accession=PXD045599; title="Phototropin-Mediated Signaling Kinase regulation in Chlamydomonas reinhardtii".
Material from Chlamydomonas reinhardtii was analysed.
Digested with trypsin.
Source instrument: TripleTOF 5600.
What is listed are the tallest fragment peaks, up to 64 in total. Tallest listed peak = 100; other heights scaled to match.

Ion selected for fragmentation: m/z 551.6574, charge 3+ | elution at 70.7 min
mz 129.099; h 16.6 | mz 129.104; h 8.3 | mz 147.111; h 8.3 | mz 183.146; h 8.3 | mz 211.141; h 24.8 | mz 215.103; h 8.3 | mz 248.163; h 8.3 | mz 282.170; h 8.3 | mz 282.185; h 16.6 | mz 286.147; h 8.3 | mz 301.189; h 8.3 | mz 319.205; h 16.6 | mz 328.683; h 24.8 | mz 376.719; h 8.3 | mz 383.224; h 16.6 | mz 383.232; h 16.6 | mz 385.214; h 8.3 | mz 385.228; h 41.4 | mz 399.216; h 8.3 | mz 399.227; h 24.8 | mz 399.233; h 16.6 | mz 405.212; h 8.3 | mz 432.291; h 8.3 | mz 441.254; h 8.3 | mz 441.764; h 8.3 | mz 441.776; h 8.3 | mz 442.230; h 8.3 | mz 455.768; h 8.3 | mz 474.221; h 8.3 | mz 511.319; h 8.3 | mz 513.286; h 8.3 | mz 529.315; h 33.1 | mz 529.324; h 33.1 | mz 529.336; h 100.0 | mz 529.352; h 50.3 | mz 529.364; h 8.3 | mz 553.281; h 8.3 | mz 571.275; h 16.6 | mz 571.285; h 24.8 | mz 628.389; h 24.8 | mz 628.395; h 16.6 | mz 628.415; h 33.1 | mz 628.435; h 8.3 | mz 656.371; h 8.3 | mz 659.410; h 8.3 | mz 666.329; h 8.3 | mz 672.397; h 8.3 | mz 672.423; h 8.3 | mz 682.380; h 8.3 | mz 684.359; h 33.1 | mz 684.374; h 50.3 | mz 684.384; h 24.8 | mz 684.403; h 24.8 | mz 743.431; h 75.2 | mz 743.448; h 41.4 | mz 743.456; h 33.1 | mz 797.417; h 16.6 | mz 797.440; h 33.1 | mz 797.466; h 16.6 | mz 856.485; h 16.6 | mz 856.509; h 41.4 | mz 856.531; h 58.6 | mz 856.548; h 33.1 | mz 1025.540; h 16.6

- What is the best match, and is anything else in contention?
  PTDKEIIIDVPLATK
Match confidence: very high

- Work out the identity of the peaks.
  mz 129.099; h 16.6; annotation ? | mz 129.104; h 8.3; annotation y1-H2O+ | mz 147.111; h 8.3; annotation y1+ | mz 183.146; h 8.3; annotation ? | mz 211.141; h 24.8; annotation ? | mz 215.103; h 8.3; annotation ? | mz 248.163; h 8.3; annotation y2+ | mz 282.170; h 8.3; annotation ? | mz 282.185; h 16.6; annotation ? | mz 286.147; h 8.3; annotation ? | mz 301.189; h 8.3; annotation y3-H2O+ | mz 319.205; h 16.6; annotation ? | mz 328.683; h 24.8; annotation ? | mz 376.719; h 8.3; annotation ? | mz 383.224; h 16.6; annotation ? | mz 383.232; h 16.6; annotation PLAT internal | mz 385.214; h 8.3; annotation ? | mz 385.228; h 41.4; annotation ? | mz 399.216; h 8.3; annotation ? | mz 399.227; h 24.8; annotation b7++ | mz 399.233; h 16.6; annotation ? | mz 405.212; h 8.3; annotation ? | mz 432.291; h 8.3; annotation ? | mz 441.254; h 8.3; annotation ? | mz 441.764; h 8.3; annotation ? | mz 441.776; h 8.3; annotation ? | mz 442.230; h 8.3; annotation b4+ | mz 455.768; h 8.3; annotation b8++ | mz 474.221; h 8.3; annotation TDKE internal | mz 511.319; h 8.3; annotation y5-H2O+ | mz 513.286; h 8.3; annotation b9++ | mz 529.315; h 33.1; annotation ? | mz 529.324; h 33.1; annotation ? | mz 529.336; h 100.0; annotation y5+ | mz 529.352; h 50.3; annotation ? | mz 529.364; h 8.3; annotation ? | mz 553.281; h 8.3; annotation ? | mz 571.275; h 16.6; annotation b5+ | mz 571.285; h 24.8; annotation ? | mz 628.389; h 24.8; annotation ? | mz 628.395; h 16.6; annotation y6+ | mz 628.415; h 33.1; annotation ? | mz 628.435; h 8.3; annotation ? | mz 656.371; h 8.3; annotation ? | mz 659.410; h 8.3; annotation ? | mz 666.329; h 8.3; annotation ? | mz 672.397; h 8.3; annotation ? | mz 672.423; h 8.3; annotation ? | mz 682.380; h 8.3; annotation ? | mz 684.359; h 33.1; annotation b6+ | mz 684.374; h 50.3; annotation ? | mz 684.384; h 24.8; annotation ? | mz 684.403; h 24.8; annotation ? | mz 743.431; h 75.2; annotation y7+ | mz 743.448; h 41.4; annotation ? | mz 743.456; h 33.1; annotation ? | mz 797.417; h 16.6; annotation ? | mz 797.440; h 33.1; annotation b7+ | mz 797.466; h 16.6; annotation ? | mz 856.485; h 16.6; annotation ? | mz 856.509; h 41.4; annotation y8+ | mz 856.531; h 58.6; annotation ? | mz 856.548; h 33.1; annotation ? | mz 1025.540; h 16.6; annotation b9+

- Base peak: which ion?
  The peak at m/z 529.336 is y5+: the last 5 residues (PLATK), charge 1+.

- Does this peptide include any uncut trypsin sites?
  Count: 1. Location: after K4.